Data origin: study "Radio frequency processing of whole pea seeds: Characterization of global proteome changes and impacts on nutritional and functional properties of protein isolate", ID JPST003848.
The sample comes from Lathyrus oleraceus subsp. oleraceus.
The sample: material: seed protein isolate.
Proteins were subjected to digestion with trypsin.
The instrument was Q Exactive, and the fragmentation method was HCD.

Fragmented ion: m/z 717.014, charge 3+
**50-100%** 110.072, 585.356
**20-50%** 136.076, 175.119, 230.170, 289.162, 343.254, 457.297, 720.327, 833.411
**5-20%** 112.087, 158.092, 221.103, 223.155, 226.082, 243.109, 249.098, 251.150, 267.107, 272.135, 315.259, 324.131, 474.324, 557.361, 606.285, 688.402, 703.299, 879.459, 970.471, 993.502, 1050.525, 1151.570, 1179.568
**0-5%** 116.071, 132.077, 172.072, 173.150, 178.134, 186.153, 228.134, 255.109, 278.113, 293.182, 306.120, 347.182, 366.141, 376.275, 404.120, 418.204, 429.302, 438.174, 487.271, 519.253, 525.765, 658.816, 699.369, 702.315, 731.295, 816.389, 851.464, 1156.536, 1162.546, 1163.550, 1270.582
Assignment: (+229.16)-INQMYNGEHINSTENR (prob. 0.99)
Mods: a TMT 6/10/11-plex tag on the N-terminus | Elemental formula: C86[13C]4H142N27[15N]O31S | Matched intensity: 88% | Backbone bonds with an ion: 14 of 15
Identified fragments: y1 +R at 175.119 | y2 +N at 289.162 | y3 +E at 418.204 | y4 +T at 519.253 | y5 +S at 606.285 | y6 +N at 720.327 | y7 +I at 833.411 | y8 +H at 970.471 | y10 +GE at 1156.536 | y11 +N at 1270.582 | b1 +(+229.16)-I at 343.254 | b2 +N at 457.297 | b3 +Q at 585.356 | b5 +MY at 879.459 | b6 +N at 993.502 | b7 +G at 1050.525 | b8 +E at 1179.568 | b9(2+) +H at 658.816 | y1-17 at 158.092 | y2-17 at 272.135 | y6-18 at 702.315 | y6-17 at 703.299 | y7-17 at 816.389 | b4-17 at 699.369 | b8-17 at 1162.546 | a1 at 315.259 | a2 at 429.302 | a3 at 557.361 | a5 at 851.464 | a8 at 1151.570 | int. NG at 172.072 | int. HI-28 at 223.155 | int. IN at 228.134 | int. NQ at 243.109 | int. EH-18 at 249.098 | int. HI at 251.150 | int. EH at 267.107 | int. YN at 278.113 | int. GEH-18 at 306.120 | int. GEH at 324.131 | int. NGEH at 438.174 | H immonium at 110.072 | R-17 immonium at 112.087 | Y immonium at 136.076 | tag ion at 230.170 | b8-17 M+1 at 1163.550